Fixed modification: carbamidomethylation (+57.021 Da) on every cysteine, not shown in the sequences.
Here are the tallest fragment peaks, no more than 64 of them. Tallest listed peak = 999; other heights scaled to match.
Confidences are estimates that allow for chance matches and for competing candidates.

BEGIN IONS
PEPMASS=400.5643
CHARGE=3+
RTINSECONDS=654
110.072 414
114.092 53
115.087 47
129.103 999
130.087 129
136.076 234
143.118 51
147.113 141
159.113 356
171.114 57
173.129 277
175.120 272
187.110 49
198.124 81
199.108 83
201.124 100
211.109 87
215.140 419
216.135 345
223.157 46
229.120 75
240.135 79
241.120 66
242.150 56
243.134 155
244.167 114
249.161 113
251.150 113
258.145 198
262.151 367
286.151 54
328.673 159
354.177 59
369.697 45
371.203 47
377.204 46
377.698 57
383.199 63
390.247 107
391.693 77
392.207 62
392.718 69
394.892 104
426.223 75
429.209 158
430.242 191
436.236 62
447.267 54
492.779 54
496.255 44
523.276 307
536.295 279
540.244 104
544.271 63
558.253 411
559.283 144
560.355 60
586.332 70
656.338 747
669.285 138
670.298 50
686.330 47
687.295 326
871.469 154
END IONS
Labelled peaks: 175.120 is y1 +R, 430.242 is y4 +GTP, 559.283 is y5 +E, 656.338 is y6 +P, 328.673 is y6^2+, 392.718 is y7^2+ +K, 871.469 is y8 +S, 436.236 is y8^2+, 492.779 is y9^2+ +I, 536.295 is y10^2+ +S, 216.135 is b2 +KS, 198.124 is b2-H2O, 199.108 is b2-NH3, 394.892 is prec-NH3^3+
Possible identities:
1. KSISKPEGTPR [high, 99%]
Mods: none; Molecular formula: C51H90N16O17; Cleavages seen: 8 of 10; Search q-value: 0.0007; Observed mass: 1198.671 Da; Peptide ends: one end was not made by the enzyme; Stretches of unproven order: G8-P10

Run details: Sample origin: Homo sapiens. The proteins had been digested by trypsin. Fragmentation: HCD; instrument: Q Exactive.